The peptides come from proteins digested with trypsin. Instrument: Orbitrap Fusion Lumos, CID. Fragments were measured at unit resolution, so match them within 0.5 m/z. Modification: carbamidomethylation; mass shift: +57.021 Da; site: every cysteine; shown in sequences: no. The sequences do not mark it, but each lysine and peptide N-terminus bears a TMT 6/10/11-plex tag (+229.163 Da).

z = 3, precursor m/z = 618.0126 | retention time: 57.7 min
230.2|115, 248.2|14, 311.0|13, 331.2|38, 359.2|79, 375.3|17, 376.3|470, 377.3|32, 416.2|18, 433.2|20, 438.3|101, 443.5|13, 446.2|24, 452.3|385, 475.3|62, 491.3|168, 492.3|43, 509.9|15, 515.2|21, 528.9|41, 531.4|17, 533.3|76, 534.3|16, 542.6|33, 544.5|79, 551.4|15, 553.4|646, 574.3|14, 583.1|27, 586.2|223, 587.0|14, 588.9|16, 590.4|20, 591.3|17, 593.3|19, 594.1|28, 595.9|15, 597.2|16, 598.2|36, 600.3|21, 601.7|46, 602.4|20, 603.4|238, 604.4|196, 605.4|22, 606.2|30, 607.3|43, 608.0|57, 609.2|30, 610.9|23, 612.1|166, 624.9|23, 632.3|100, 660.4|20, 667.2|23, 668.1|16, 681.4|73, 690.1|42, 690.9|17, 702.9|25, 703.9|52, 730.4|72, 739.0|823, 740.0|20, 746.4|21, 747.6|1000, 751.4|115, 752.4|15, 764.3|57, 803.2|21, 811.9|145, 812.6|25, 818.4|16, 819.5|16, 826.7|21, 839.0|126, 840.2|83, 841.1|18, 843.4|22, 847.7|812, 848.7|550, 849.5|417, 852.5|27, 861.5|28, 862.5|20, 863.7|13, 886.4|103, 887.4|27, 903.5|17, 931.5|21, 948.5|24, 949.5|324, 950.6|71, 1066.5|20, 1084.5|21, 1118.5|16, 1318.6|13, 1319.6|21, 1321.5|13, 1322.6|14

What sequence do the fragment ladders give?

A neutral mass of 1851.016 Da follows from the precursor at m/z 618.0126 with charge 3+.

The y-ion series, read from the C-terminus, with a start of 19.018 (water plus a proton):
y1 376.3: +357.3 = K(+229.16)
y2 491.3: +115.0 = D
y3 604.4: +113.1 = L/I
y4 751.4: +147.0 = F
y5 852.5: +101.1 = T
y6 949.5: +97.0 = P
Delta (MH+ - last y): 902.5 = a gap of unknown composition

b ladder as read from the N-terminus, with a proton (1.007) as the base:
b2 446.2: +445.2 = possibly D + T, or E + S, after taking off the terminal +229.16
b3 533.3: +87.1 = S
b4 632.3: +99.0 = V
b6 903.5: +271.2 = possibly D + R

Putting the steps together: {445.2}SV{271.2}PTFLDK. This is not a full sequence. Each L may be isoleucine.

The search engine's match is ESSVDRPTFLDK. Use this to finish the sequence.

The gap of 445.2 is (+229.16)-ES, calculated 445.238.
The gap of 271.2 is DR, calculated 271.128.
The whole peptide comes to 1851.014 Da, against 1851.016 measured.

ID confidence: 99%
Ions assigned: 331.2: a1 | 376.3: y1 | 377.3: y1 isotope | 446.2: b2 | 452.3: b6^2 | 475.3: y6^2 | 491.3: y2 | 492.3: y2 isotope | 533.3: b3 | 534.3: b3 isotope | 553.4: y7^2 | 604.4: y3 | 605.4: y3 isotope | 610.9: y8^2 | 612.1: precursor-H2O^3 | 624.9: b9^2 | 632.3: b4 | 660.4: y9^2 | 681.4: b10^2 | 703.9: y10^2 | 739.0: b11^2 | 747.6: y11^2 | 751.4: y4 | 752.4: y4 isotope | 852.5: y5 | 886.4: b6-NH3 | 887.4: b6-NH3 isotope | 903.5: b6 | 949.5: y6 | 950.6: y6 isotope